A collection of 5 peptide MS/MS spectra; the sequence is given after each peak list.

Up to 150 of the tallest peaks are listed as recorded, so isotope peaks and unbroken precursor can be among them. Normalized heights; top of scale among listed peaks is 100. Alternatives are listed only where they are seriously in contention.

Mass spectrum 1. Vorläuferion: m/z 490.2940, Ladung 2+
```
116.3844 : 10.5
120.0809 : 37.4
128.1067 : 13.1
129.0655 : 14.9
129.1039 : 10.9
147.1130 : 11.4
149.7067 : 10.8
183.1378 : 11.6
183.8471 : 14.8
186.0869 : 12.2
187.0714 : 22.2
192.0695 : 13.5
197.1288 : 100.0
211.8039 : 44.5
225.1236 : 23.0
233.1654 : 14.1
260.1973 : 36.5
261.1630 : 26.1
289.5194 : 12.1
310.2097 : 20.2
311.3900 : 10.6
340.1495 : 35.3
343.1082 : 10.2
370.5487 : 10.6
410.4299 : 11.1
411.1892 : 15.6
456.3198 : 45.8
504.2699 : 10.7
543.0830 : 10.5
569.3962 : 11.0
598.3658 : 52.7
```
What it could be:
  (pyro)-QIDALPVIK 0.99
Bonds covered: 6 of 8 | Taxon: Bacillus subtilis
Interpreted peaks:
147.1130 → y(1)
260.1973 → y(2)
456.3198 → y(4)
569.3962 → y(5)
225.1236 → b(2)
340.1495 → b(3)
411.1892 → b(4)
129.1039 → y(1)-H2O
197.1288 → a(2)
187.0714 → internal DA

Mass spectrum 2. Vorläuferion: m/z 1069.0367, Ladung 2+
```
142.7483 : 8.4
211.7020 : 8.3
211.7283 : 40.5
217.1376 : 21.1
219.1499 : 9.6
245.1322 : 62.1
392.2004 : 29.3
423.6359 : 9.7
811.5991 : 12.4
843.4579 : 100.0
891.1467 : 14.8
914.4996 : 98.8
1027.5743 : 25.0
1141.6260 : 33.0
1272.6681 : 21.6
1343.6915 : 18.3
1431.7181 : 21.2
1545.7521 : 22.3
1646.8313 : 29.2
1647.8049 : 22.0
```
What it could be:
  LMFVTDSAMNIAPSLEELR 0.99
Bonds covered: 10 of 18 | Taxon: Bacillus subtilis
Interpreted peaks:
843.4579 → y(7)
914.4996 → y(8)
1027.5743 → y(9)
1141.6260 → y(10)
1272.6681 → y(11)
1343.6915 → y(12)
1545.7521 → y(14)
1646.8313 → y(15)
245.1322 → b(2)
392.2004 → b(3)
217.1376 → a(2)

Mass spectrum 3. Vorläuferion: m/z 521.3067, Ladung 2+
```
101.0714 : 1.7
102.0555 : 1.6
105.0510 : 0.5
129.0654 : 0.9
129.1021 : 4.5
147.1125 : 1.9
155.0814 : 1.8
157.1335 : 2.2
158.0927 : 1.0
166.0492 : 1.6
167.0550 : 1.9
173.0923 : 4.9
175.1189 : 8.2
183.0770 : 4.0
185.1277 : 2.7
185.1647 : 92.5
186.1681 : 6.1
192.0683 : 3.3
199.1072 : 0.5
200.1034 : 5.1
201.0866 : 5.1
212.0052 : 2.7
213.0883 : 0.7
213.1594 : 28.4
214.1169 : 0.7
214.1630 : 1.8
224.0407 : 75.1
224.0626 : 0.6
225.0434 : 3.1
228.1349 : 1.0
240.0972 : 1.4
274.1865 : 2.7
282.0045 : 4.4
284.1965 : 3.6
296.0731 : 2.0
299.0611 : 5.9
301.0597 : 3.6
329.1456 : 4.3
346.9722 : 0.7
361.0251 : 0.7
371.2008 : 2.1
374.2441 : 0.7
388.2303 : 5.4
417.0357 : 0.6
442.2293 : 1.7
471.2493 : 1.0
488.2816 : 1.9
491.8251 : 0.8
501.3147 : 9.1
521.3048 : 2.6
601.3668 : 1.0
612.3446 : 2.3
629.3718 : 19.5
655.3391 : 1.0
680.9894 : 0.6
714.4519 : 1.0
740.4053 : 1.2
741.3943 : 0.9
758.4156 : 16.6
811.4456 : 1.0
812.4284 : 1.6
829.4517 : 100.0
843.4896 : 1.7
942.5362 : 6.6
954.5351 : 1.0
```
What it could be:
  VIAEQLNVR 0.99
Bonds covered: 8 of 8 | Taxon: Bacillus subtilis
Interpreted peaks:
175.1189 → y(1)
274.1865 → y(2)
388.2303 → y(3)
501.3147 → y(4)
629.3718 → y(5)
758.4156 → y(6)
829.4517 → y(7)
942.5362 → y(8)
213.1594 → b(2)
284.1965 → b(3)
158.0927 → y(1)-NH3
371.2008 → y(3)-NH3
612.3446 → y(5)-NH3
740.4053 → y(6)-H2O
741.3943 → y(6)-NH3
811.4456 → y(7)-H2O
812.4284 → y(7)-NH3
185.1647 → a(2)
521.3048 → prec²⁺
157.1335 → internal IA-CO
173.0923 → internal AE-CO
183.0770 → internal AE-H2O
185.1277 → internal IA
201.0866 → internal AE
214.1169 → internal NV
228.1349 → internal LN
329.1456 → internal AEQ
442.2293 → internal IAEQ
101.0714 → imm. Q
102.0555 → imm. E
186.1681 → a(2) isotope
214.1630 → b(2) isotope

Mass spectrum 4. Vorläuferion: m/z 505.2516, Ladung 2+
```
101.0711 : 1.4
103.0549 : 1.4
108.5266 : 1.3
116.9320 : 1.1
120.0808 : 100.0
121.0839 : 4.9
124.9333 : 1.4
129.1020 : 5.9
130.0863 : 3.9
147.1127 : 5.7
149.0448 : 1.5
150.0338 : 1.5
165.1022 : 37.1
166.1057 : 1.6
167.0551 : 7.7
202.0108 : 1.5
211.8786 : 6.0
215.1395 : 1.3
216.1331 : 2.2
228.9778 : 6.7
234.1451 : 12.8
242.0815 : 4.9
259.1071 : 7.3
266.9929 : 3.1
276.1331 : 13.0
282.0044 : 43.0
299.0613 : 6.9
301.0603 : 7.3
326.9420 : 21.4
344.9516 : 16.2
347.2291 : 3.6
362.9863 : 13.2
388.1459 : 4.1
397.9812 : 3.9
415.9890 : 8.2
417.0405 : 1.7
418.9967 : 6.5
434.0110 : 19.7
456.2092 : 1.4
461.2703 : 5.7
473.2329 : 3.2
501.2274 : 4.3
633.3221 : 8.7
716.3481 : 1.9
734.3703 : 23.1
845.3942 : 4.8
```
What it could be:
  FQTGDNISK 0.99
Bonds covered: 6 of 8 | Taxon: Bacillus subtilis
Interpreted peaks:
147.1127 → y(1)
234.1451 → y(2)
347.2291 → y(3)
461.2703 → y(4)
633.3221 → y(6)
734.3703 → y(7)
276.1331 → b(2)
129.1020 → y(1)-H2O
130.0863 → y(1)-NH3
216.1331 → y(2)-H2O
716.3481 → y(7)-H2O
259.1071 → b(2)-NH3
388.1459 → internal TGDN
101.0711 → imm. Q
120.0808 → imm. F
121.0839 → imm. F isotope

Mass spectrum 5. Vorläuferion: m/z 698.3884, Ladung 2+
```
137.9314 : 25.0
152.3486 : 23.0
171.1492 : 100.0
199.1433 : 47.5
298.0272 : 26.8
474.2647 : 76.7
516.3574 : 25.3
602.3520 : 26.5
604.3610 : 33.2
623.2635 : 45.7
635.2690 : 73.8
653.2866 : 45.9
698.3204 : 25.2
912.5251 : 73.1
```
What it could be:
  VVNGNPNVKPTTR 0.90
Bonds covered: 4 of 12 | Taxon: Bacillus subtilis
Interpreted peaks:
474.2647 → y(4)
602.3520 → y(5)
912.5251 → y(8)
199.1433 → b(2)
171.1492 → a(2)

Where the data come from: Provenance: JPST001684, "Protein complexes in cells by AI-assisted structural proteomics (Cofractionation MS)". The sample was obtained from Bacillus subtilis subsp. subtilis str. 168. Proteolytic enzyme: trypsin. The instrument in this experiment was Q Exactive.